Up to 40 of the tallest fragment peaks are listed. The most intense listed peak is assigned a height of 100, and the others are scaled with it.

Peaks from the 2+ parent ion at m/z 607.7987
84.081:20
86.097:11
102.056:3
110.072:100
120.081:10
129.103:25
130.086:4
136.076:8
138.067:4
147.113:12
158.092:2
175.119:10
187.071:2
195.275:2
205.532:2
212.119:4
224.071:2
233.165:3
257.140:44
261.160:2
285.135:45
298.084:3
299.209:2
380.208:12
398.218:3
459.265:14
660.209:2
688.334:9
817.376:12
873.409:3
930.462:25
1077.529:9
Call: HFIEGGDLGNR
Confidence: 99%
Formula: C52H79N17O17 | Monoisotopic mass: 1213.5840 Da | Matched intensity: 77% | Bonds covered: 6 of 10 | Species: Sordaria macrospora | Neutral mass: 1213.583 Da | Residues whose order the peaks leave open: G5-D7, L8-N10
Ion assignments:
| m/z | ion |
|---|---|
| 86.097 | imm(L/I) |
| 102.056 | imm(E) |
| 110.072 | imm(H) |
| 120.081 | imm(F) |
| 158.092 | y(1)-NH3 |
| 175.119 | y(1) |
| 187.071 | int(EG) |
| 233.165 | int(FI-CO) |
| 257.140 | a(2) |
| 261.160 | int(FI) |
| 285.135 | b(2) |
| 380.208 | b(3)-H2O |
| 398.218 | b(3) |
| 459.265 | y(4) |
| 688.334 | y(7) |
| 817.376 | y(8) |
| 930.462 | y(9) |
| 1077.529 | y(10) |

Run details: Material from Sordaria macrospora was analysed. The peptides come from proteins digested with trypsin. The instrument in this experiment was Q Exactive HF. Peaks come from MaxQuant's processed lists, in which most multiply charged fragments are given as 1+.